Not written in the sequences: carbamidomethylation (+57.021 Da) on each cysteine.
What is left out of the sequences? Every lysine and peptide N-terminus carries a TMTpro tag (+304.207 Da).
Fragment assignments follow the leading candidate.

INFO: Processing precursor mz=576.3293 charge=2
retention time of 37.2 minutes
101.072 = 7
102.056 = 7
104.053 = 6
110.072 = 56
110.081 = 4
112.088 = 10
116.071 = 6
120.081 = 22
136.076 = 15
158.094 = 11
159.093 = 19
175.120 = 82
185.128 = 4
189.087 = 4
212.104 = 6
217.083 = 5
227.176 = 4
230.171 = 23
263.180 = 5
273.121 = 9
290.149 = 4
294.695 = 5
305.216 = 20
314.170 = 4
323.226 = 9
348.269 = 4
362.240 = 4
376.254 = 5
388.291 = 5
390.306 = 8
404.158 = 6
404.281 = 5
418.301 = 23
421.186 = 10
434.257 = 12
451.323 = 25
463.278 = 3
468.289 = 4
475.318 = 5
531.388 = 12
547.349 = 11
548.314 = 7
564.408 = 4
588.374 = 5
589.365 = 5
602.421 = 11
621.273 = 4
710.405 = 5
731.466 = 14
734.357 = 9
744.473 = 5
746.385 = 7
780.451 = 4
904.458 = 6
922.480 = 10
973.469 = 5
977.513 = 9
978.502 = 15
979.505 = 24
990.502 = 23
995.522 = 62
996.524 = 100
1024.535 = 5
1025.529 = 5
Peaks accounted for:
- y1, 175.120
- b1, 418.301
- whole tag, 305.216
- b4, 731.466
- b2, 531.388
- y1-NH3, 158.094
- b3, 602.421
- imm R-NH3, 112.088
- y3, 421.186
- y2-NH3, 273.121
- y6, 734.357
- a1, 390.306
- imm E, 102.056
- imm M, 104.053
- y3-NH3, 404.158
- y5, 621.273
- y2, 290.149
Proposed peptide: LIAEMDR [0.99]
Chemical formula: C43[13C]7H87N11[15N]2O15S | Theoretical neutral mass: 1150.6341 Da | Mass error: +8.6 ppm | Matched intensity: 29% | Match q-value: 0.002 | Protein: Golgb1 protein (Golgb1, B2RWW2) | Location: 1540-1546 | Organism: Mus musculus | Order not fixed by the main ion series: none

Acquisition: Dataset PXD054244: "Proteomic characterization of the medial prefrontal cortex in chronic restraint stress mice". In terms of species, the sample is from Mus musculus. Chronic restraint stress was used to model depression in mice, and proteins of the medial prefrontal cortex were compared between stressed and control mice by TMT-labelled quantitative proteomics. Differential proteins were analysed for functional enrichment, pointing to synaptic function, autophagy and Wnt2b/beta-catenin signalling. Recorded for this sample: material: medial prefrontal cortex. enzyme=trypsin. Analysis was carried out on Orbitrap Fusion Lumos.